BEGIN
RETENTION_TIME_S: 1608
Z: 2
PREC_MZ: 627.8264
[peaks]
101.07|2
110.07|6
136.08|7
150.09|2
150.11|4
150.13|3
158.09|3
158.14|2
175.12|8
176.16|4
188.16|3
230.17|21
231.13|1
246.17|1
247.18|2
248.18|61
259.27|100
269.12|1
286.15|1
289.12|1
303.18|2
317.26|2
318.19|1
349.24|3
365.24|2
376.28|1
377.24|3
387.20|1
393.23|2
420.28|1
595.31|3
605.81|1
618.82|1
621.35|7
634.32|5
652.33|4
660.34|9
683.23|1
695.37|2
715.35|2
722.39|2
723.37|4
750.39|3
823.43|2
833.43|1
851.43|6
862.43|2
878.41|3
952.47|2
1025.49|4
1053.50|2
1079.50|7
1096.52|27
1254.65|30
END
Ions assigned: 175.12: y(1), 634.32: y(5), 862.43: y(7), 393.23: b(1), 621.35: b(3), 750.39: b(4), 851.43: b(5), 158.09: y(1)-NH3, 387.20: y(3)-NH3, 833.43: b(5)-H2O, 365.24: a(1), 722.39: a(4), 618.82: parent-H2O^2+, 1254.65: parent, 101.07: imm Q, 136.08: imm Y, 230.17: whole tag
Match: [TMT6plex]-YLDETQTR
Match confidence: 75%
Alternative assignments: [TMT6plex]-YLDETTQR (prob. 15%)
The order of two neighbouring residues is in doubt.

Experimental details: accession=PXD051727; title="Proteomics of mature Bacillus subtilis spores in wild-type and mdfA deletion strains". The material is from Bacillus subtilis PY79. Sample conditions: strain: PY79; material: mature spores; extract: high pH reversed-phase peptide fraction; fraction: 8. Digestion: trypsin. Acquisition instrument: Orbitrap Fusion.